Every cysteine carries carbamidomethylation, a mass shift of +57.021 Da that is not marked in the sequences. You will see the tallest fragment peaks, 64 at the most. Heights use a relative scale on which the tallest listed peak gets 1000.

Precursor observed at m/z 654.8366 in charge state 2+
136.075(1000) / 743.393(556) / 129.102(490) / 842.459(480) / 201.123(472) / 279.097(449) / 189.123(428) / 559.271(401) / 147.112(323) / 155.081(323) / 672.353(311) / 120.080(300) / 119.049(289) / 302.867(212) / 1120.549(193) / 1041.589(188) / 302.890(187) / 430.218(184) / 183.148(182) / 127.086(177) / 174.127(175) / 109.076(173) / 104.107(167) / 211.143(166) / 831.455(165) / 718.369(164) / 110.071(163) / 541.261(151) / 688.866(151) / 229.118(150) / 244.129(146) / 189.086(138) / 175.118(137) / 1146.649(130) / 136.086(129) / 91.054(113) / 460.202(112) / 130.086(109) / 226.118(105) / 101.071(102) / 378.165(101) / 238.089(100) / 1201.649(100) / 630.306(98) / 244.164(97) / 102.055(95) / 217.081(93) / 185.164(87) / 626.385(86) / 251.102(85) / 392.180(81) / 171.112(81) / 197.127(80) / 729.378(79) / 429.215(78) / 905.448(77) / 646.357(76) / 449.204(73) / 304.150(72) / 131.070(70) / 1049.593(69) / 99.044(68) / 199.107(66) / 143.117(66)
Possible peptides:
1) SEDKVIAVYDLG | confident
Mods: none | Chemical formula: C58H93N13O21 | Calculated mass: 1307.6609 Da | Error: -1.7 ppm | Backbone bonds with an ion: 8 of 11 | Source protein: Stress-70 protein, mitochondrial (Hspa9, P38647) | Taxon: Mus musculus | Measured neutral mass: 1307.659 Da | Peptide ends: one end was not made by the enzyme
Fragment matches:
102.055	immonium E
136.075	immonium Y
171.112	y2-H2O
189.086	a2
189.123	y2
217.081	b2
304.150	y3
378.165	int VYD
392.180	int YDL
449.204	y4-H2O
460.202	b4
541.261	b5-H2O
559.271	b5
672.353	b6
743.393	b7
831.455	y8-H2O
842.459	b8
1120.549	b10

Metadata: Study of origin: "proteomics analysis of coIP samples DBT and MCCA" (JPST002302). Taxon: Mus musculus. Recorded for this sample: genotype: wild type; treatment: IgG control pull-down. The proteins underwent trypsin digestion. Mass spectrometer: Q Exactive. Fragmentation method: HCD.